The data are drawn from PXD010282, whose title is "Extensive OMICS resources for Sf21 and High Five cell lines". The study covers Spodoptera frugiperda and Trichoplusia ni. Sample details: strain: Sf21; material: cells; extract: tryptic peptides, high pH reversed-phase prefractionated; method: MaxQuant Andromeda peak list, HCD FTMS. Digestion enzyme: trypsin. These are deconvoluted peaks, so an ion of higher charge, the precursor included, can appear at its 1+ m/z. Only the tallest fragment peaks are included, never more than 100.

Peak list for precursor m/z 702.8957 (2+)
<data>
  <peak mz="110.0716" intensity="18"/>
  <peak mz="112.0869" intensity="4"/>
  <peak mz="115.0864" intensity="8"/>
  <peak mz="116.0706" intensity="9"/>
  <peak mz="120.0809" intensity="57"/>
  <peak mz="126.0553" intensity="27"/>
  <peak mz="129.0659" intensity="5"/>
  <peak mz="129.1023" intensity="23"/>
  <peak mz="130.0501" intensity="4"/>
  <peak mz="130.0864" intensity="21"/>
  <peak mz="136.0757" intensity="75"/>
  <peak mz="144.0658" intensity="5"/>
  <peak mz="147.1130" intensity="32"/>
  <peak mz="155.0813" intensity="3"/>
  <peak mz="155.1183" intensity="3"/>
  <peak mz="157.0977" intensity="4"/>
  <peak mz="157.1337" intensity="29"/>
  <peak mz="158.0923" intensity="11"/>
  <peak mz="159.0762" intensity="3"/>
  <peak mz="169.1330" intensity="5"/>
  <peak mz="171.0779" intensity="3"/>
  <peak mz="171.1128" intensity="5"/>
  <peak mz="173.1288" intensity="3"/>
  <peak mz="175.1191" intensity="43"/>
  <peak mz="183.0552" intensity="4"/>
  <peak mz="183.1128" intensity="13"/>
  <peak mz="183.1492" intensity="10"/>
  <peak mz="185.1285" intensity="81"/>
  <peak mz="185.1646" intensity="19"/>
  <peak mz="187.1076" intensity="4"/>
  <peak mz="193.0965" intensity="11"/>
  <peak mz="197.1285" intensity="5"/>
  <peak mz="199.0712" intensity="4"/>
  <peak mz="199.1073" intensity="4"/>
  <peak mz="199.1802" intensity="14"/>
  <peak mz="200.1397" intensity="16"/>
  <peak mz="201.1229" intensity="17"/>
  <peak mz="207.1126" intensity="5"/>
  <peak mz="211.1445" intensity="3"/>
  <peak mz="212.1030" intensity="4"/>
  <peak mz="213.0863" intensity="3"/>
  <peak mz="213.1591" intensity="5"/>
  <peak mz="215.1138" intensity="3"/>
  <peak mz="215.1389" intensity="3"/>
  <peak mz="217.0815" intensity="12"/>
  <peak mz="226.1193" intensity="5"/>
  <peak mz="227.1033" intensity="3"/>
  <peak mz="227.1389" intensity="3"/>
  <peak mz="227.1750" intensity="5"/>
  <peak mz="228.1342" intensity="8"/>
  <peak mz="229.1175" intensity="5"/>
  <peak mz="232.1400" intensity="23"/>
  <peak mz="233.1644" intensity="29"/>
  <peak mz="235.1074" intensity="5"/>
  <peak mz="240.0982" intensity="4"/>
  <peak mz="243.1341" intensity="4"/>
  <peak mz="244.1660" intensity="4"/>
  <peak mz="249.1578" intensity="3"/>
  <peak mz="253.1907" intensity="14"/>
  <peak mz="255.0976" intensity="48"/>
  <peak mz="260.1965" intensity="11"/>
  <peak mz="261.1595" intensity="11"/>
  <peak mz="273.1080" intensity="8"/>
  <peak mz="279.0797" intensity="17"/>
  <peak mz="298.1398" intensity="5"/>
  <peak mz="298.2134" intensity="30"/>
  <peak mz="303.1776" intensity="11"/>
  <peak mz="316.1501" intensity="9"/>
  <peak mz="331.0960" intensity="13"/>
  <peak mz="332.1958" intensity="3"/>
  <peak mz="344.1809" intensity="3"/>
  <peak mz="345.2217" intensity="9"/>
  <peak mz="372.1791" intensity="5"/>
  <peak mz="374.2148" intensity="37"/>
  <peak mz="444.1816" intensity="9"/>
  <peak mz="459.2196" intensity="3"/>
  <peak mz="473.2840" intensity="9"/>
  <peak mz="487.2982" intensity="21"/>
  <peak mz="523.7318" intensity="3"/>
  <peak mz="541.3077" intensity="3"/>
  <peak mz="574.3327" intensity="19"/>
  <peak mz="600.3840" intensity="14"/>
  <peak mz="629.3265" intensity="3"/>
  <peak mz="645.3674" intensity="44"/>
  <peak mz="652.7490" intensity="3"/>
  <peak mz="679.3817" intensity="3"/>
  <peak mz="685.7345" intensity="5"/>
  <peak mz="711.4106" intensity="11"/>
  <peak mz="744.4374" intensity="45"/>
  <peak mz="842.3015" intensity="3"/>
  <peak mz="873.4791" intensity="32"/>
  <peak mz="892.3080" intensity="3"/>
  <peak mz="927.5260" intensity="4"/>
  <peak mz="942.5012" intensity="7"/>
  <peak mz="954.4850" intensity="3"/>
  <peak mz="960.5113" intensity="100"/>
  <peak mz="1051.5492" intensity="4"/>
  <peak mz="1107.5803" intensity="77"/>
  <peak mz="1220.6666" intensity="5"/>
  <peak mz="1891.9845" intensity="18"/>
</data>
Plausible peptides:
* LALFSEVATQLGR [very strong]
Elemental formula: C63H105N17O19
Calculated mass: 1403.7773 Da
Error: -0.3 ppm
Share of listed intensity explained: 52%
Bonds covered: 11 of 12
Neutral mass: 1403.777 Da
Stretches of unproven order: L1-A2
Matched peaks: 960.5113 = y9 | 185.1285 = b2 | 1107.5803 = y10 | 120.0809 = Imm-F | 744.4374 = y7 | 645.3674 = y6 | 175.1191 = y1 | 873.4791 = y8 | 298.2134 = b3 | 233.1644 = internal LF-CO | 157.1337 = a2 | 232.1400 = y2 | 574.3327 = y5 | 201.1229 = internal EV-CO | 217.0815 = internal SE | 261.1595 = internal LF | 158.0923 = y1-NH3 | 345.2217 = y3 | 316.1501 = internal SEV | 473.2840 = y4 | 942.5012 = y9-H2O | 235.1074 = internal FS | 171.1128 = internal VA | 207.1126 = internal FS-CO | 298.1398 = internal SEV-H2O | 229.1175 = internal EV | 1220.6666 = y11 | 199.0712 = internal SE-H2O | 112.0869 = Imm-R-NH3 | 332.1958 = internal ALF | 215.1138 = y2-NH3